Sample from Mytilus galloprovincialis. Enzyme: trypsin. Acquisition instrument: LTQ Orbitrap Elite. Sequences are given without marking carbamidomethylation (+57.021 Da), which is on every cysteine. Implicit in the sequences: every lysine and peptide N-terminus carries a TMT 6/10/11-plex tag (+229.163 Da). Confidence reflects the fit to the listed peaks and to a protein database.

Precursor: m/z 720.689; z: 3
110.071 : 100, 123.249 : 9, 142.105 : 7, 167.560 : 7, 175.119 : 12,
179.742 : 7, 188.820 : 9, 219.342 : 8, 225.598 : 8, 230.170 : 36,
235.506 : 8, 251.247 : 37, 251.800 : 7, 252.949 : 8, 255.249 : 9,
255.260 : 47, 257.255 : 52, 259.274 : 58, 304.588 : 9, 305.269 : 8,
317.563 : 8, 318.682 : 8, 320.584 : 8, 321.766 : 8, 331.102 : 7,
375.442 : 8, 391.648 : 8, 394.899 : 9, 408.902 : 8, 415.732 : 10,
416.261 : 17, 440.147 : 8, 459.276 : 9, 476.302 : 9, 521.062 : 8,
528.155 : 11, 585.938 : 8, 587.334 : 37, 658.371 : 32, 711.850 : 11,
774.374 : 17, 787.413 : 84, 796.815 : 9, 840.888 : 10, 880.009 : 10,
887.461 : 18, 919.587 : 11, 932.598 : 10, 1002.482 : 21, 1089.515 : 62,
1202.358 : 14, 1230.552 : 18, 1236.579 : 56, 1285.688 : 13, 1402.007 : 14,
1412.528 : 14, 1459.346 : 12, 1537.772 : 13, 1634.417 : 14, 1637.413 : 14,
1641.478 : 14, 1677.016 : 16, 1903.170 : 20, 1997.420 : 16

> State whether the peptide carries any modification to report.
Modifications to report: none.

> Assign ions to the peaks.
y1 at 175.119, y3 at 416.261, y6 at 774.374, y7 at 887.461, y8 at 1002.482, y9 at 1089.515, y10 at 1236.579, b2 at 459.276, b3 at 587.334, b4 at 658.371, b5 at 787.413, immonium H at 110.071, whole tag at 230.170

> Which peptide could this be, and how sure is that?
TQQAEHFSDLNEDIQR
Match probability: 99%
Other contenders: none